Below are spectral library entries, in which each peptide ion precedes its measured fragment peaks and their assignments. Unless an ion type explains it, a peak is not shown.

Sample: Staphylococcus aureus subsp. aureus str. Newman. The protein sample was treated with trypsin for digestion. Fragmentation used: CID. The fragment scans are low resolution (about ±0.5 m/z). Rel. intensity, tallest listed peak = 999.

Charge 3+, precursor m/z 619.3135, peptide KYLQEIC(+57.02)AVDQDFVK
(425.82,154) "y(7)^2"
(468.30,89) "b(7)^2"
(503.72,134) "b(8)^2"
(508.37,83) "y(4)"
(541.32,278) "y(9)^2"
(553.29,325) "b(9)^2"
(597.97,173) "y(10)^2"
(636.43,227) "y(5)"
(662.41,243) "b(5) or y(11)^2"
(726.53,245) "y(12)^2"
(751.44,999) "y(6)"
(775.42,262) "b(6)"
(805.87,155) "b(13)^2"
(850.49,490) "y(7)"
(855.46,371) "b(14)^2"
(921.57,201) "y(8)"
(935.55,73) "b(7)"
(1006.55,236) "b(8)"
(1081.58,192) "y(9)"
Estimated probability: 99%